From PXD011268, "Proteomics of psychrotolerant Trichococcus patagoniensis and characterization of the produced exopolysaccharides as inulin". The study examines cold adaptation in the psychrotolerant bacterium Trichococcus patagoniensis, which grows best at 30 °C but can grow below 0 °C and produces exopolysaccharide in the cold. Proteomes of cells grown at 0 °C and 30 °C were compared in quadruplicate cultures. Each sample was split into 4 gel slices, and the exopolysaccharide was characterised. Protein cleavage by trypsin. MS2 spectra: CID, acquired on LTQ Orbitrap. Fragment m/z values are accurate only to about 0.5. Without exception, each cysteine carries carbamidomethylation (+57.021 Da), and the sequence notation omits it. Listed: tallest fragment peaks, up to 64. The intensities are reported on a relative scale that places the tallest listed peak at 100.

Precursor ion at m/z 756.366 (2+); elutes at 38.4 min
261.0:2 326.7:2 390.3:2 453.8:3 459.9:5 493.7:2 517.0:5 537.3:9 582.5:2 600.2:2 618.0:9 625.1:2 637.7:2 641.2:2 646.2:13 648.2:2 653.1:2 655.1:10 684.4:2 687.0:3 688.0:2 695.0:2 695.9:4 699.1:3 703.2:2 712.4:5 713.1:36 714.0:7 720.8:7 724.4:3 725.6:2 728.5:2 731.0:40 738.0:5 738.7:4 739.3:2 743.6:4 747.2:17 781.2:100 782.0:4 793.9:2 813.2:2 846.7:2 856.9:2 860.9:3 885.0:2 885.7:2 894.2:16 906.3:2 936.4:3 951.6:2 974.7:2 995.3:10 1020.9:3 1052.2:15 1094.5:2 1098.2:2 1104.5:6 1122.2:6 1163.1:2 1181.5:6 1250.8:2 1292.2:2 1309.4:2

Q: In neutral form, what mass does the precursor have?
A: Computed: 1510.717 Da. Method: (m/z − 1.00728) × 2.

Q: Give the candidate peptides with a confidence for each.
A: {"AMQEGTIPFFENK": "confident"}

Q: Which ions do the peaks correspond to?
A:
459.9  b4
517.0  b5
618.0  b6
646.2  y11-H2O^2
655.1  y11^2
713.1  b7-H2O
720.8  y12^2
731.0  b7
747.2  precursor-H2O^2
781.2  y6
782.0  y6 13C
894.2  y7
995.3  y8
1052.2  y9
1122.2  b10